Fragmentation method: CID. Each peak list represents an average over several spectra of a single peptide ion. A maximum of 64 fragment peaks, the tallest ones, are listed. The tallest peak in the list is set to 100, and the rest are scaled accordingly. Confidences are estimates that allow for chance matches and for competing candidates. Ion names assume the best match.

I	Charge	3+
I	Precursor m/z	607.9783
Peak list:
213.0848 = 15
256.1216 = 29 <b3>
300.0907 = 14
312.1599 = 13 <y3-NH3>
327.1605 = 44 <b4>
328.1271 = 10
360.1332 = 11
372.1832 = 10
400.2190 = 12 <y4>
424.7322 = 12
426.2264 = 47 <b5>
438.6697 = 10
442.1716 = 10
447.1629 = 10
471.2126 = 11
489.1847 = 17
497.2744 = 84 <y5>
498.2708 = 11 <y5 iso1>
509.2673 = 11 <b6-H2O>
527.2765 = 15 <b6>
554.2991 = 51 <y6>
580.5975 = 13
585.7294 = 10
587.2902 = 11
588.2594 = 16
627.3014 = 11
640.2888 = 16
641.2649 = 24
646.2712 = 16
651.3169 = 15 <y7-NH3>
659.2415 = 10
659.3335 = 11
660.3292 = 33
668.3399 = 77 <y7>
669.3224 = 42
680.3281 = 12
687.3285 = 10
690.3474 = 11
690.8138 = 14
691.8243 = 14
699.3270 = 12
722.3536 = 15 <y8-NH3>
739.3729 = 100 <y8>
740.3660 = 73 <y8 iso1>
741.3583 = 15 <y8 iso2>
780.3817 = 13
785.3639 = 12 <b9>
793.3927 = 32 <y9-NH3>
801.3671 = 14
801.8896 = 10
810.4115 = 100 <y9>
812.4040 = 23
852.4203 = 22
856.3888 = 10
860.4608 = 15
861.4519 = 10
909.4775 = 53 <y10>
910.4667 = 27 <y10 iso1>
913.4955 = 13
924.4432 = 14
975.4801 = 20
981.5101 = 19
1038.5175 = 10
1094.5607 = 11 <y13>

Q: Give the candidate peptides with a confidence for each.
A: [Acetyl]-AAAAVTSNGGAVAANGPAPGR (99%)

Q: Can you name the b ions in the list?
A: b3, b4, b5, b6 and b9.

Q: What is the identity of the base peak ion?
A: The peak at m/z 739.3729 is y8: the last 8 residues (ANGPAPGR), charge 1+.

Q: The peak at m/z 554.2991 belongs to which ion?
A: m/z 554.2991 is due to y6, that is, the last 6 residues (GPAPGR), charge 1+.